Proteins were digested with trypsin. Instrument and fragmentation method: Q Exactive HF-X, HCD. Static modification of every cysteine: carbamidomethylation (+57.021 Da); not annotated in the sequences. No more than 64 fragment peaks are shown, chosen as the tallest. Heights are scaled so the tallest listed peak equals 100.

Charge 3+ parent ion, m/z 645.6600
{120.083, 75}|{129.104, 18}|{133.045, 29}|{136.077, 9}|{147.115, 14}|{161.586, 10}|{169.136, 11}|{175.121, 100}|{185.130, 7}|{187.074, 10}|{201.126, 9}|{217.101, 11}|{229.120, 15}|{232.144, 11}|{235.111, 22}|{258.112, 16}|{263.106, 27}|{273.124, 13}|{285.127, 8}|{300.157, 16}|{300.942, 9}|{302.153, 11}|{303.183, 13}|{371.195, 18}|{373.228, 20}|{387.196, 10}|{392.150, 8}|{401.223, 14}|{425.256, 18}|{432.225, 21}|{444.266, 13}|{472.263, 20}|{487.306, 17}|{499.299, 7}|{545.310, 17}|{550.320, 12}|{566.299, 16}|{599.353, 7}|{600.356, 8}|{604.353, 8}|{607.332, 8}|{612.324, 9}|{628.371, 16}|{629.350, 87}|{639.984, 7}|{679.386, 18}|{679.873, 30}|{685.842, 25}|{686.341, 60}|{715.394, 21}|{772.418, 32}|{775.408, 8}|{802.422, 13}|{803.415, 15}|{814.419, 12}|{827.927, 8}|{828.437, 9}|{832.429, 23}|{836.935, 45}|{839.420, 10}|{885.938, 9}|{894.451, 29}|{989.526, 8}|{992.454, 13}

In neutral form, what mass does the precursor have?
In daltons, 1933.958, from (m/z − 1.00728) × 3.

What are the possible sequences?
FDENACVIIRDDKSPR
ID confidence: very high

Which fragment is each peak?
- y1, 175.12
- imm. F, 120.08
- y14(2+), 836.94
- y13(2+), 772.42
- y11(2+), 679.87
- y15(2+), 894.45
- imm. C(cam), 133.05
- b2, 263.11
- a2, 235.11
- y12(2+), 715.39
- y4, 487.31
- y9(2+), 550.32
- y15-NH3(2+), 885.94
- y14-H2O(2+), 827.93
- b3, 392.15
- precursor-NH3(3+), 639.98

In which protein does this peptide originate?
Large ribosomal subunit protein uL14 (rplN, A0A2R7ZTY3, Carnobacterium divergens), residues 79 to 94; it is shared, with other genes numbering 1.